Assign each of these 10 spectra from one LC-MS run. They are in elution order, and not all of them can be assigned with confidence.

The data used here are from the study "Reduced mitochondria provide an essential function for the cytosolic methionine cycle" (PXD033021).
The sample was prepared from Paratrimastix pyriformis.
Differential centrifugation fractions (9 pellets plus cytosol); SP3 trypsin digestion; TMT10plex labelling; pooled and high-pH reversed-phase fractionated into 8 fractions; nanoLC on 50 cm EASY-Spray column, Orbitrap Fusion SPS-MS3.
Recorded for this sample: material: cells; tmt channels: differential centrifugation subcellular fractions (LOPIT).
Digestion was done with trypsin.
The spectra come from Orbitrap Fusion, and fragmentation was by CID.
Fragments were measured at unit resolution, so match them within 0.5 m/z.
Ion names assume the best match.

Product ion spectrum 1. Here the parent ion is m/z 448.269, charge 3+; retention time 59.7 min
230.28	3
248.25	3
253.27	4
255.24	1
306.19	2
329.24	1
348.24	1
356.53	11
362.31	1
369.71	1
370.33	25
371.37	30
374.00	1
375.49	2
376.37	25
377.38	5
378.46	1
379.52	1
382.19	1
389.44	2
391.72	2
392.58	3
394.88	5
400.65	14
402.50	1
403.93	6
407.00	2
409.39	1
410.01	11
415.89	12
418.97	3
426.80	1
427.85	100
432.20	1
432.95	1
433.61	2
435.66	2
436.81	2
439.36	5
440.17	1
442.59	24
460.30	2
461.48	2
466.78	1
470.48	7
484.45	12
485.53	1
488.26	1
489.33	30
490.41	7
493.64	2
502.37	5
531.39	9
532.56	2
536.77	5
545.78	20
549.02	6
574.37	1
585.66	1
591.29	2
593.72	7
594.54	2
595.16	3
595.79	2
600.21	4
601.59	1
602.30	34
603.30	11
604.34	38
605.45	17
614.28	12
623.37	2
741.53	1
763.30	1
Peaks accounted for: 370.33 -> b5++; 371.37 -> y4++; 376.37 -> y1; 377.38 -> y1 M+1; 427.85 -> b6++; 484.45 -> b7++; 489.33 -> y2; 490.41 -> y2 M+1; 531.39 -> b3; 532.56 -> b3 M+1; 602.30 -> b4; 603.30 -> b4 M+1; 604.34 -> y3; 605.45 -> y3 M+1
Proposed peptide: [+229.1629]-VMAAHN[+0.9840]IK[+229.1629] - 0.98
Source protein: Pyruvate, phosphate dikinase (PPDK, A0SNX6)

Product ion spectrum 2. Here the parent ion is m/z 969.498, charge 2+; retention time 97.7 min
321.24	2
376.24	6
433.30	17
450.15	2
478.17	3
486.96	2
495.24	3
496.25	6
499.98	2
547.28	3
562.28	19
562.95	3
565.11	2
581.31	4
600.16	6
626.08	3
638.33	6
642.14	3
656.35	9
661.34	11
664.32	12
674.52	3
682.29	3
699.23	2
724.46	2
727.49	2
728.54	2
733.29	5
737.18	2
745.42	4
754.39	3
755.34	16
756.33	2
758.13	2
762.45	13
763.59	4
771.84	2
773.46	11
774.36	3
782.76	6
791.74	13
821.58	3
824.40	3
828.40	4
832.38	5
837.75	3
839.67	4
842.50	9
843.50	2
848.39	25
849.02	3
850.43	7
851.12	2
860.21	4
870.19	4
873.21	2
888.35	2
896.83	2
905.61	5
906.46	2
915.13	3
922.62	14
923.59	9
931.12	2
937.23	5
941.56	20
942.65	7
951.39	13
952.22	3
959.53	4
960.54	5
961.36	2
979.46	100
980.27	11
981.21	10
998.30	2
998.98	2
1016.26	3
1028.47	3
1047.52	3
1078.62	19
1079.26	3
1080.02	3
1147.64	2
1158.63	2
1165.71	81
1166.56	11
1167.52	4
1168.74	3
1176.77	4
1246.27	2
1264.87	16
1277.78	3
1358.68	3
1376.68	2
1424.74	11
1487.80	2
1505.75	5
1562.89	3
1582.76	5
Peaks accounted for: 376.24 -> y1; 433.30 -> y2; 496.25 -> b5-H2O; 562.28 -> y3; 656.35 -> b6-H2O; 661.34 -> y4; 674.52 -> b6; 755.34 -> b7-H2O; 756.33 -> b7-H2O M+1; 762.45 -> y5; 773.46 -> b7; 774.36 -> b7 M+1; 791.74 -> y13++; 842.50 -> b8-H2O; 843.50 -> b8-H2O M+1; 848.39 -> y14++; 922.62 -> y6; 923.59 -> y6 M+1; 941.56 -> b9-H2O; 942.65 -> b9-H2O M+1; 959.53 -> b9; 979.46 -> y7; 980.27 -> y7 M+1; 1078.62 -> y8; 1147.64 -> y9-H2O; 1158.63 -> b11-H2O; 1165.71 -> y9; 1166.56 -> y9 M+1; 1176.77 -> b11; 1264.87 -> y10; 1277.78 -> b12; 1358.68 -> b13-H2O; 1376.68 -> b13; 1424.74 -> y11; 1487.80 -> b14-H2O; 1505.75 -> b14; 1562.89 -> b15; 1582.76 -> y13
Proposed peptide: EILGTC[+57.0215]VSVGC[+57.0215]TVEGK[+229.1629] - 0.99
Source protein: 60S ribosomal protein L12-A (PAPYR_9600, A0ABQ8UAS1)

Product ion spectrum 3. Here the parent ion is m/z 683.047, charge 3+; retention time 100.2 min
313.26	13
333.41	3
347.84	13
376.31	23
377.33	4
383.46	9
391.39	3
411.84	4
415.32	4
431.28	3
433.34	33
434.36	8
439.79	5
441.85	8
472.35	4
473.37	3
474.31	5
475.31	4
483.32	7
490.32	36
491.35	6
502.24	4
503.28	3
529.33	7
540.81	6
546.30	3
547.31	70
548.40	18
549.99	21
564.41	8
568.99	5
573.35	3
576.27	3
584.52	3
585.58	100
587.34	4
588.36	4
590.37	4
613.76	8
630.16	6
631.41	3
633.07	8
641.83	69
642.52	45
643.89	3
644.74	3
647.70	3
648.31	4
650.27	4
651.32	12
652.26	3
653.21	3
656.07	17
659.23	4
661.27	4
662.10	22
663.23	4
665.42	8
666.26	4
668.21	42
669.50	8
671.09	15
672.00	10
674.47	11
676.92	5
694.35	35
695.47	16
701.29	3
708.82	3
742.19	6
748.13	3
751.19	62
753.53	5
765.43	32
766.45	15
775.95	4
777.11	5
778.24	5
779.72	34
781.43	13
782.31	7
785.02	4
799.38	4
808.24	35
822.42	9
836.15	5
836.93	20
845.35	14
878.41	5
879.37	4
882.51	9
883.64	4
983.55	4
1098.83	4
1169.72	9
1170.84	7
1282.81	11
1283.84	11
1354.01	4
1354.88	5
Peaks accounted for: 347.84 -> y5++; 376.31 -> y1; 377.33 -> y1 M+1; 383.46 -> y6++; 433.34 -> y2; 434.36 -> y2 M+1; 472.35 -> y3-H2O; 490.32 -> y3; 491.35 -> y3 M+1; 529.33 -> y4-H2O; 547.31 -> y4; 548.40 -> y4 M+1; 549.99 -> b10++; 585.58 -> b11++; 641.83 -> b12++; 651.32 -> b6-NH3; 652.26 -> b6-NH3 M+1; 694.35 -> y5; 695.47 -> y5 M+1; 751.19 -> b14++; 765.43 -> y6; 766.45 -> y6 M+1; 779.72 -> b15++; 781.43 -> b7; 782.31 -> b7 M+1; 808.24 -> b16++; 845.35 -> y16++; 878.41 -> y7; 882.51 -> b8; 883.64 -> b8 M+1; 983.55 -> b9; 1169.72 -> b11; 1170.84 -> b11 M+1; 1282.81 -> b12; 1283.84 -> b12 M+1
Proposed peptide: [+229.1629]-AGGPGVLTTDALAM[+15.9949]GGGK[+229.1629] - 0.99
Source protein: Acetyl-CoA synthetase (PAPYR_1269, A0ABQ8UX06)
Termini: one end was not made by the enzyme

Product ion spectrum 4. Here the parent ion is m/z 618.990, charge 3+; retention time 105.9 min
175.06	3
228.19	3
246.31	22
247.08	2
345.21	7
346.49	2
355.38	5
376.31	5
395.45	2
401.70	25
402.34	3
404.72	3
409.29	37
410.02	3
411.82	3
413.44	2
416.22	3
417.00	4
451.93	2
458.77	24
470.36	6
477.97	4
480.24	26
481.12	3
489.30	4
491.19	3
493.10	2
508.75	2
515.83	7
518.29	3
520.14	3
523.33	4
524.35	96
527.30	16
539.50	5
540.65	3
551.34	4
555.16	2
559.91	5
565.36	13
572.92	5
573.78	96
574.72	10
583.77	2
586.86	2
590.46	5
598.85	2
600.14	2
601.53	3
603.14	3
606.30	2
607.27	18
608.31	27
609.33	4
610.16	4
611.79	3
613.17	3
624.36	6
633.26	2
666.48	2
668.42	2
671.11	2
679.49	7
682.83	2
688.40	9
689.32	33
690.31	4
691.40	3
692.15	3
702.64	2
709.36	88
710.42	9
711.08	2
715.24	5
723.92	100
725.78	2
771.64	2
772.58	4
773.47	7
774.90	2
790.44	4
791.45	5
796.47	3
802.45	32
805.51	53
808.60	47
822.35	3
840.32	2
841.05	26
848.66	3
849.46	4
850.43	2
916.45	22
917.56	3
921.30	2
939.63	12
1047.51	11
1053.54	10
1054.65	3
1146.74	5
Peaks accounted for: 175.06 -> y1; 228.19 -> y2-H2O; 246.31 -> y2; 401.70 -> b6++; 404.72 -> y7++; 409.29 -> y3; 458.77 -> b7++; 470.36 -> y8++; 480.24 -> y4; 481.12 -> y4 M+1; 489.30 -> b3; 524.35 -> b8++; 527.30 -> y9++; 573.78 -> b9++; 583.77 -> y10++; 608.31 -> y5; 609.33 -> y5 M+1; 624.36 -> b10++; 688.40 -> b11++; 689.32 -> b5; 690.31 -> b5 M+1; 709.36 -> y6; 710.42 -> y6 M+1; 723.92 -> b12++; 802.45 -> b6; 805.51 -> b13++; 808.60 -> y7; 841.05 -> b14++; 916.45 -> b7; 917.56 -> b7 M+1; 939.63 -> y8; 1047.51 -> b8; 1053.54 -> y9; 1054.65 -> y9 M+1; 1146.74 -> b9
Proposed peptide: [+229.1629]-GTTEAINMVTQAYAR - 0.99

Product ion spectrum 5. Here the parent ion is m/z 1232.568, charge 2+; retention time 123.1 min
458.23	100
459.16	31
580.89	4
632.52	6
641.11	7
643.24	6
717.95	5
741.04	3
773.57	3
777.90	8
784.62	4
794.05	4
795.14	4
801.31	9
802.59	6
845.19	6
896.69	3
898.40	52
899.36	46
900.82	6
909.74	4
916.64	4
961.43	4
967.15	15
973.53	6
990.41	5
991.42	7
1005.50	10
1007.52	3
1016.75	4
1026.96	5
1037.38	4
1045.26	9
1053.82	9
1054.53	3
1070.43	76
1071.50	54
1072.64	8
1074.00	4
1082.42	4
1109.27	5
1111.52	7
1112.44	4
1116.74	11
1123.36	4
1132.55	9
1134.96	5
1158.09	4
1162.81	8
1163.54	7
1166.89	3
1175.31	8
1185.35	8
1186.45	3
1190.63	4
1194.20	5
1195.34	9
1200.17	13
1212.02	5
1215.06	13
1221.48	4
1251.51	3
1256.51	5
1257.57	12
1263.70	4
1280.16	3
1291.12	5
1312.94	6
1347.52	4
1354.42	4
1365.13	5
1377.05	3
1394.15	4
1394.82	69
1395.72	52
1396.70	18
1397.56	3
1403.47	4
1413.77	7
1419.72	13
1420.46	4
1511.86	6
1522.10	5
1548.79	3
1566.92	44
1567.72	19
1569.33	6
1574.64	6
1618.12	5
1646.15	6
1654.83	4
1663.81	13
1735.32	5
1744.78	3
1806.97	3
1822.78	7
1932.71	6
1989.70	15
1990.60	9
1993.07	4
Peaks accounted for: 458.23 -> b2; 459.16 -> b2 M+1; 773.57 -> a6; 801.31 -> b6; 896.69 -> b7-H2O; 898.40 -> y7; 1070.43 -> y9; 1071.50 -> y9 M+1; 1185.35 -> y10; 1186.45 -> y10 M+1; 1190.63 -> b9-H2O; 1256.51 -> y11; 1394.82 -> b11; 1395.72 -> b11 M+1; 1419.72 -> y12; 1548.79 -> b13-H2O; 1566.92 -> b13; 1663.81 -> y14
Proposed peptide: [+229.1629]-IN[+0.9840]GQGTLMYADGDSYTGEWR - 0.70; alternatively anything else - 0.30

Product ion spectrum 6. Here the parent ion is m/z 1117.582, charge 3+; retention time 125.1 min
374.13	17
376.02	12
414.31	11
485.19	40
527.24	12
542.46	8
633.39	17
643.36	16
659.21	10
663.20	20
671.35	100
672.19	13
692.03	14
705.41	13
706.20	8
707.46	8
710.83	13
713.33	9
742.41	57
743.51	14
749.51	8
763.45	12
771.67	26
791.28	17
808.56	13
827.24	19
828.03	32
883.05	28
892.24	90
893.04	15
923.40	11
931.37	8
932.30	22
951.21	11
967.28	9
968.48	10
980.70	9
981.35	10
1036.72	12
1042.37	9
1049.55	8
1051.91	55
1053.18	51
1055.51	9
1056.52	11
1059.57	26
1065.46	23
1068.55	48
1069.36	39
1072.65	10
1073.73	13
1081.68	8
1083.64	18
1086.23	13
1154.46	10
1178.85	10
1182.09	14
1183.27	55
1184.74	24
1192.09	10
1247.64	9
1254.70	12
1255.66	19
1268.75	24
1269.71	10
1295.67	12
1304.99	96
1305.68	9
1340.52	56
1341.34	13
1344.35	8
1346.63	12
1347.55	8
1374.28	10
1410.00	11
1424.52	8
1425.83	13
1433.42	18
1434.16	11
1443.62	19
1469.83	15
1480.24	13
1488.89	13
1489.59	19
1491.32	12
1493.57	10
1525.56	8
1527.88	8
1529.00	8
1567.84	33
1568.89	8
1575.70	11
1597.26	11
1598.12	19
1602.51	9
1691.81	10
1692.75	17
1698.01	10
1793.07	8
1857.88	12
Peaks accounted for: 374.13 -> y4; 414.31 -> b2; 485.19 -> b3; 671.35 -> b4; 672.19 -> b4 M+1; 742.41 -> b5; 743.51 -> b5 M+1; 892.24 -> y17++; 968.48 -> b7; 1083.64 -> b19++; 1184.74 -> y12; 1192.09 -> y24++; 1268.75 -> b11; 1269.71 -> b11 M+1; 1304.99 -> y26++; 1340.52 -> y27++ or y13; 1433.42 -> y28++; 1488.89 -> b27++; 1525.56 -> y30++; 1567.84 -> b14; 1568.89 -> b14 M+1
Proposed peptide: [+229.1629]-AIAWAPEGTAAPSDEPTDRPSLLVSVDAAGR with an M+1 precursor - 0.90
Source protein: Uncharacterized protein (PAPYR_1466, A0ABQ8UWS4)

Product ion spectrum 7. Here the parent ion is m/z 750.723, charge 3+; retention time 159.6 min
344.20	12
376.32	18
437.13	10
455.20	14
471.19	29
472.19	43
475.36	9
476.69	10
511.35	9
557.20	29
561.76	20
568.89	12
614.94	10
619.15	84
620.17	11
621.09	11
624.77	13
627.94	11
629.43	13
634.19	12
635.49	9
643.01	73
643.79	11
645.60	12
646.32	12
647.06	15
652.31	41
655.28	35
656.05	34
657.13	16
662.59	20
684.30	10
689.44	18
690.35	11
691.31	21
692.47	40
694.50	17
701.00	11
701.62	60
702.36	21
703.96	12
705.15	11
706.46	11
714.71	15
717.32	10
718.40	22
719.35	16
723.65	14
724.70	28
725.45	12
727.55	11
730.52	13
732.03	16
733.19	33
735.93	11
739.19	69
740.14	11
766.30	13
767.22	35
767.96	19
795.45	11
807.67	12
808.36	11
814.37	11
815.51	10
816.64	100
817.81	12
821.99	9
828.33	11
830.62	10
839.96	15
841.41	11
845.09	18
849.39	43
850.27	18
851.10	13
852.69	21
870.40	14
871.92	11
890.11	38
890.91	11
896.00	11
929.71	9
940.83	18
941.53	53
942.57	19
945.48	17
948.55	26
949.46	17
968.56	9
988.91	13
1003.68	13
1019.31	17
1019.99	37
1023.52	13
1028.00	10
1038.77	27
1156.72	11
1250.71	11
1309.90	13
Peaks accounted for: 344.20 -> y3; 472.19 -> y4; 619.15 -> y5; 620.17 -> y5 M+1; 643.01 -> b10-H2O++; 652.31 -> b10++; 655.28 -> y11++; 692.47 -> b11-H2O++; 701.62 -> b11++; 718.40 -> y6; 725.45 -> b5; 767.22 -> b12++; 816.64 -> b13++; 849.39 -> y7; 850.27 -> y7 M+1; 890.11 -> b14++; 941.53 -> b7; 942.57 -> b7 M+1; 948.55 -> y8; 949.46 -> y8 M+1; 1019.99 -> b16++
Proposed peptide: [+229.1629]-LTLPADTPTYVMVFQMGH - 0.99
Source protein: 97 kDa heat shock protein (PAPYR_1497, A0ABQ8UTH8)
Termini: one end was not made by the enzyme

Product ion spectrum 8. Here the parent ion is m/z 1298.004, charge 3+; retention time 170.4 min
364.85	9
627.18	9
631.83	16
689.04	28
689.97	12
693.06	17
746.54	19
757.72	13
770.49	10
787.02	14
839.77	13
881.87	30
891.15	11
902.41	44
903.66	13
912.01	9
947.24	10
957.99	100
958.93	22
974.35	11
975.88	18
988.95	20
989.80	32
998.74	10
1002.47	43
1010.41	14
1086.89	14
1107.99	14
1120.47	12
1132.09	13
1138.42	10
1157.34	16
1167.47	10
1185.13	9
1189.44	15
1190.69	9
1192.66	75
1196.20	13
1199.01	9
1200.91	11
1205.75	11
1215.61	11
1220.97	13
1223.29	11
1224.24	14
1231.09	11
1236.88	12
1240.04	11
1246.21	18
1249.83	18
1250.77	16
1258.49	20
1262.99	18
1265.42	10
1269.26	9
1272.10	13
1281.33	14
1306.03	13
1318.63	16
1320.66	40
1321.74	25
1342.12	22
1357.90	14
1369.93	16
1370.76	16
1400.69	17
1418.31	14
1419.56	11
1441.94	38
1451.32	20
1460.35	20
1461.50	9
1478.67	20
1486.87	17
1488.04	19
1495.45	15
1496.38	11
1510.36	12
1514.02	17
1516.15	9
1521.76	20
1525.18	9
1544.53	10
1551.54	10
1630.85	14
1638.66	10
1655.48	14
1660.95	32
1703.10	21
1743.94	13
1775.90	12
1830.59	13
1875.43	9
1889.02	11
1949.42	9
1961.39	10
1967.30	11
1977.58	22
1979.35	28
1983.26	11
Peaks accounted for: 902.41 -> y8; 957.99 -> y18++; 988.95 -> b17++; 1002.47 -> b8; 1120.47 -> y10; 1236.88 -> b22++; 1246.21 -> y23++; 1320.66 -> y12; 1321.74 -> y12 M+1; 1400.69 -> b12; 1419.56 -> y13; 1495.45 -> b27++; 1660.95 -> b14; 1775.90 -> b15
Proposed peptide: [+229.1629]-STASLPTDPSTILFDNSPPSLTVVTFASNNVDPTR with an M+1 precursor - 0.90
Source protein: Outer membrane protein (PAPYR_5865, A0ABQ8UGU1)

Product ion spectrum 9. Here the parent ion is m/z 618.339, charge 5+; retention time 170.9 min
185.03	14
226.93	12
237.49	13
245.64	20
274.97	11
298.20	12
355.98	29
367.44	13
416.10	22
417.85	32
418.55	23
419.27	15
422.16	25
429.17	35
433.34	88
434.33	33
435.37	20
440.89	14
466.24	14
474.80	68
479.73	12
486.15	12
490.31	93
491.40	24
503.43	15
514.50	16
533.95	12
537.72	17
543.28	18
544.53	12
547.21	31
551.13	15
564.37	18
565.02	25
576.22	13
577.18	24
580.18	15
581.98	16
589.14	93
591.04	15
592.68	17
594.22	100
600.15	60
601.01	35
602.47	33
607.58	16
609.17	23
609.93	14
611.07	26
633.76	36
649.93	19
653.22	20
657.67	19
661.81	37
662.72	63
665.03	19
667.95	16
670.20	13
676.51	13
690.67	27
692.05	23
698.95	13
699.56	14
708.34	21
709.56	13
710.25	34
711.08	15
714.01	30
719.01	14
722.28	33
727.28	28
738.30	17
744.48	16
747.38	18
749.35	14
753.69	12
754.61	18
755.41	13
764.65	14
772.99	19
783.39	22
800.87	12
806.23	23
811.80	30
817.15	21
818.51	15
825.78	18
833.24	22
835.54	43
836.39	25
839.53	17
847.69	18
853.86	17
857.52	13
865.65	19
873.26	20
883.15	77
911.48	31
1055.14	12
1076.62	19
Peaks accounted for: 433.34 -> y2; 434.33 -> y2 M+1; 490.31 -> y3; 491.40 -> y3 M+1; 609.17 -> b3; 710.25 -> y5; 711.08 -> y5 M+1; 722.28 -> b4; 835.54 -> b5; 836.39 -> b5 M+1; 857.52 -> y6; 883.15 -> b14++; 911.48 -> b15++; 1076.62 -> b8
Proposed peptide: [+229.1629]-SYELLLGATC[+57.0215]DAQLGPVIVFGYGGK[+229.1629] with an M+1 precursor - 0.90
Source protein: Acetyl-CoA synthetase (PAPYR_6378, A0ABQ8UIG0)

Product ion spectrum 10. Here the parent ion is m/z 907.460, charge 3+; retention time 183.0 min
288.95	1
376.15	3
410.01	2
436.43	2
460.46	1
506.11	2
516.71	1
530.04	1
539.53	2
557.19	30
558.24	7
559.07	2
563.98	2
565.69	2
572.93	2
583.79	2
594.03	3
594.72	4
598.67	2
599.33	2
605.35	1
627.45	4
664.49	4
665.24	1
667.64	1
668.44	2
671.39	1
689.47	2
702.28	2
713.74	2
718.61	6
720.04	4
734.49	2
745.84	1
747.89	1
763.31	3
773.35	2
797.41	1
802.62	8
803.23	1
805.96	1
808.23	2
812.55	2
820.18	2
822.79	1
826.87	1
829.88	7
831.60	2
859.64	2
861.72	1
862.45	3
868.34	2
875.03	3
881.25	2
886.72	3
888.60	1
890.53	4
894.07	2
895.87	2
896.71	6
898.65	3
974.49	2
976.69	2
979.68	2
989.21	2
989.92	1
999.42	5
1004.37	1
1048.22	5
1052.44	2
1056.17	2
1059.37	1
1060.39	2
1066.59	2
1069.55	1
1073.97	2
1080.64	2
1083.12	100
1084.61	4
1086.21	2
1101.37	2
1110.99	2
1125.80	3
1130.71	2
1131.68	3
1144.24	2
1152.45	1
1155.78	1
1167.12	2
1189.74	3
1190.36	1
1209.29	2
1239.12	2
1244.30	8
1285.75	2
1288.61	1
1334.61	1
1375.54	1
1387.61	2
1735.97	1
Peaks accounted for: 557.19 -> y6; 558.24 -> y6 M+1; 718.61 -> b13++; 802.62 -> b14-H2O++; 1130.71 -> b10; 1285.75 -> y12
Proposed peptide: [+229.1629]-SALTSEGLAAGFTWLSDNLPPGASE - 0.90
Source protein: ADP-ribosylation factor 1 (PAPYR_5958, A0ABQ8UJ82)
Termini: one end was not made by the enzyme